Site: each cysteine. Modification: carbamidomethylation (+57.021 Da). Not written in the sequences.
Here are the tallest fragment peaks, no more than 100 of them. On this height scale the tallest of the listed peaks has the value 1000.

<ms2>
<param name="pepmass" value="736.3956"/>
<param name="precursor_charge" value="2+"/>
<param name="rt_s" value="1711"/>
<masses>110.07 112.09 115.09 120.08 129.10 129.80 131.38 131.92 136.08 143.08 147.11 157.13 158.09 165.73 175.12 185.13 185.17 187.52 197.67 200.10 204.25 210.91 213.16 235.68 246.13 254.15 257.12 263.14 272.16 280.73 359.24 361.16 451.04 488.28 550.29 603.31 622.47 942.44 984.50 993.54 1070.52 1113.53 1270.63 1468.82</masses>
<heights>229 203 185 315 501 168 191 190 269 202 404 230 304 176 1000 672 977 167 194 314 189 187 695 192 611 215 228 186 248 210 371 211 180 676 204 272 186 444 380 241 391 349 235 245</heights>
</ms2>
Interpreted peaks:
y1: 175.12
y3: 359.24
y4: 488.28
y5: 603.31
b2: 185.13
b3: 272.16
b9: 984.50
y1-NH3: 158.09
y9-NH3: 1070.52
y11-NH3: 1270.63
b3-H2O: 254.15
a2: 157.13
R-NH3 immonium: 112.09
Candidate: IASLQAERDELAR
Est. probability: 99%
Chemical formula: C61H106N20O22
Cleavages seen: 6 of 12
Residues the ladder does not order: I1-A2, L4-R8, L11-A12

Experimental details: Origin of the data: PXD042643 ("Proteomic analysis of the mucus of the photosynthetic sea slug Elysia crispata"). Species: Elysia crispata. Conditions of this sample: material: mucus; time: adult. Proteins were cut into peptides with trypsin. Which instrument and fragmentation? Q Exactive and HCD.